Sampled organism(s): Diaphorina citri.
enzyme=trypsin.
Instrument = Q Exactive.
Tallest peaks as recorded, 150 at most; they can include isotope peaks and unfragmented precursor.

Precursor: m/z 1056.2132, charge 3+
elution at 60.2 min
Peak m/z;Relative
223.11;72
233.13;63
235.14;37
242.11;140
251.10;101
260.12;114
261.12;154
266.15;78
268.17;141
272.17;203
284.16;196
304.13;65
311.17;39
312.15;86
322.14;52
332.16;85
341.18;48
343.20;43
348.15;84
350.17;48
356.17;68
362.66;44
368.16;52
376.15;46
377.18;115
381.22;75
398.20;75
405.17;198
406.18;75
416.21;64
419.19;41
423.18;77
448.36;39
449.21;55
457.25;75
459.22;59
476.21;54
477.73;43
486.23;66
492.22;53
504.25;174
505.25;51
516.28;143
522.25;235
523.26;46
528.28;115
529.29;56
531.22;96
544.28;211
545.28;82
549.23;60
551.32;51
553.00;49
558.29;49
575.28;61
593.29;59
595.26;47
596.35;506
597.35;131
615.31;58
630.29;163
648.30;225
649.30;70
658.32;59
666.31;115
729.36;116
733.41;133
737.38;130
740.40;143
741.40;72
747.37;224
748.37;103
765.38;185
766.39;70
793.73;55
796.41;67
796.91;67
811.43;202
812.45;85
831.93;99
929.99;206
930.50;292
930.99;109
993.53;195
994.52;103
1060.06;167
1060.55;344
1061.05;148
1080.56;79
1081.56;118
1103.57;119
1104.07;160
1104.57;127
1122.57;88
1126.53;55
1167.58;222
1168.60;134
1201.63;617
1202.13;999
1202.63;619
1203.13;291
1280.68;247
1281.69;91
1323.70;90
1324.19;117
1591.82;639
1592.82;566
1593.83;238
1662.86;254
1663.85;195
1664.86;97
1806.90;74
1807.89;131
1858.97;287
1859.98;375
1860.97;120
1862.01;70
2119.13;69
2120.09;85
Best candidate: TASYVSGVPVSPYPVAPVDISSPYHPLNPR (very high, 99%)
Mods: none
Error: +1.3 ppm
Intensity explained: 79%
Cleavages seen: 17 of 29
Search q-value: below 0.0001
Organism: Diaphorina citri
Neutral mass: 3165.618 Da
Order taken from the database: T1-S3, S6-G7, P9-V10, P12-Y13, P14-V15, P17-D19, P23-Y24, P26-N28, P29-R30
Identified fragments:
ion	m/z
y2	272.17
y5	596.35
y6	733.41
y8	993.53
y9	1080.56
y10	1167.58
y11	1280.68
y14	1591.82
y14^2	796.41
y15	1662.86
y15^2	831.93
y17	1858.97
y17^2	929.99
y19	2119.13
y19^2	1060.06
y20^2	1103.57
y22^2	1201.63
b3	260.12
b4	423.18
b5	522.25
b7	666.31
b8	765.38
y10-18^2	575.28
b3-18	242.11
b4-18	405.17
b5-18	504.25
b7-18	648.30
b8-18	747.37
a8	737.38
internal SY-28	223.11
internal PY-28	233.13
internal SY	251.10
internal PY	261.12
internal PVS-18	266.15
internal PVA	268.17
internal PVS	284.16
internal ASY-18	304.13
internal PVD	312.15
internal ASY	322.14
internal SYV-18	332.16
internal SGVP	341.18
internal VSGV	343.20
internal SPY	348.15
internal SYV	350.17
internal PVSP	381.22
internal PYPV	457.25
internal PYPVA	528.28
internal PVSPY	544.28
b4-18 iso1	406.18
b5-18 iso1	505.25
internal PYPVA iso1	529.29
internal PVSPY iso1	545.28
y5 iso1	597.35
b7-18 iso1	649.30
b8-18 iso1	748.37
b8 iso1	766.39
y14^2 iso1	796.91
y17^2 iso1	930.50
y17^2 iso2	930.99
y19^2 iso1	1060.55
y19^2 iso2	1061.05
y20^2 iso1	1104.07
y20^2 iso2	1104.57
y22^2 iso1	1202.13
y22^2 iso2	1202.63
y22^2 iso3	1203.13
y11 iso1	1281.69
y14 iso1	1592.82
y14 iso2	1593.83
y15 iso1	1663.85
y15 iso2	1664.86
y17 iso1	1859.98
y17 iso2	1860.97